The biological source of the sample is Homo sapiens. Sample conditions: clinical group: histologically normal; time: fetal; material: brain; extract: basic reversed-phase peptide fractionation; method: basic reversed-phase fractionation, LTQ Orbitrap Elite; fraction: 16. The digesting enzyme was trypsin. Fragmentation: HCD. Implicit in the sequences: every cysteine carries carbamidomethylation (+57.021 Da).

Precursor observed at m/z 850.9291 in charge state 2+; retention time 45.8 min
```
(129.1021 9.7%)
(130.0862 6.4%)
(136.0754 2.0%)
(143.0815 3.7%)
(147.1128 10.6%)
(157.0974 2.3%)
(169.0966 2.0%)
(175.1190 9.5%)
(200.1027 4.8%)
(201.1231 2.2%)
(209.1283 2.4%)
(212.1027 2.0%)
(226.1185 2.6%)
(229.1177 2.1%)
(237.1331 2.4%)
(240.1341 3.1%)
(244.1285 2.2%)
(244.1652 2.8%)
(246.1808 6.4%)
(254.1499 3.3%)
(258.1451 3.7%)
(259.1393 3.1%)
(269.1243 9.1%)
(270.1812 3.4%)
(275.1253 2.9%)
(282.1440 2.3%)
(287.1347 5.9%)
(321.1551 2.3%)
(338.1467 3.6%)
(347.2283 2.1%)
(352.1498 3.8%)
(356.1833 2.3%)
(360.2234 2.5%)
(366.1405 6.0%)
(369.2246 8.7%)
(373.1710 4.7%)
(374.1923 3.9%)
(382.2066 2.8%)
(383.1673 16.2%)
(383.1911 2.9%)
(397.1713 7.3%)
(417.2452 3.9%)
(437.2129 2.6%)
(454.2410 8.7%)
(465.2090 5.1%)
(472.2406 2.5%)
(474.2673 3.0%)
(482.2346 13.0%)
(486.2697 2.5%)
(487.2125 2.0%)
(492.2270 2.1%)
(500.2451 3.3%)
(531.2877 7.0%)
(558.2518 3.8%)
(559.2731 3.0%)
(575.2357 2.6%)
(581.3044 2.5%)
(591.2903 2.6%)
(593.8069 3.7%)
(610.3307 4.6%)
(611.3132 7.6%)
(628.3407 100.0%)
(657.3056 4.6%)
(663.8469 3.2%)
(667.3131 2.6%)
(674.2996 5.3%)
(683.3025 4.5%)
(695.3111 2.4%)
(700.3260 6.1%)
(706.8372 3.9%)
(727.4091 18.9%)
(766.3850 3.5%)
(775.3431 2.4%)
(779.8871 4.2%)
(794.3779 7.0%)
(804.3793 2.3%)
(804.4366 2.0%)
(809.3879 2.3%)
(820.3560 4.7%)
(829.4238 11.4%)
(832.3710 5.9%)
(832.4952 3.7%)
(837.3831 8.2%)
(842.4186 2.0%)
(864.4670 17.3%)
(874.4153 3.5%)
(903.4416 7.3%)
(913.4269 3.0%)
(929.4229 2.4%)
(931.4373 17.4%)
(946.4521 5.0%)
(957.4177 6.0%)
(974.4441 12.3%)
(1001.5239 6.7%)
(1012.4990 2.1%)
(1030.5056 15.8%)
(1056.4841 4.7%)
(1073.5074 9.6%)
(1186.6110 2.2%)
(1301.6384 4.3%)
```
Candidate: [+43.0058]-VGSLDNAHHVPGGGNVK
P(correct): 99%
Chemical formula: C71H113N25O24
Theoretical neutral mass: 1699.8390 Da
From protein: Microtubule-associated protein 2 (MAP2, P11137)
Taxon: Homo sapiens
Measured neutral mass: 1699.844 Da
Order not shown by the fragments: N6-A7
Peaks accounted for: 129.1021 = y_1-H2O, 130.0862 = y_1-NH3, 143.0815 = b_1, 147.1128 = y_1, 200.1027 = b_2, 201.1231 = internal SL, 212.1027 = internal PGG, 229.1177 = internal LD, 237.1331 = internal HV, 240.1341 = internal GSL-H2O, 246.1808 = y_2, 254.1499 = internal VPG, 258.1451 = internal GSL, 259.1393 = a_3, 269.1243 = b_3-H2O, 275.1253 = internal HH, 287.1347 = b_3, 360.2234 = y_3, 373.1710 = internal GSLD, 374.1923 = internal HHV, 382.2066 = b_4-H2O, 383.1673 = internal PGGGN, 417.2452 = y_4, 474.2673 = y_5, 482.2346 = internal PGGGNV, 531.2877 = y_6, 593.8069 = y_12^2+, 611.3132 = y_7-NH3, 628.3407 = y_7, 683.3025 = b_7-NH3, 700.3260 = b_7, 727.4091 = y_8, 779.8871 = y_16^2+, 809.3879 = a_8, 820.3560 = b_8-NH3, 837.3831 = b_8, 842.4186 = parent-NH3^2+, 864.4670 = y_9, 946.4521 = a_9, 957.4177 = b_9-NH3, 974.4441 = b_9, 1001.5239 = y_10, 1056.4841 = b_10-NH3, 1073.5074 = b_10, 1186.6110 = y_12, 1301.6384 = y_13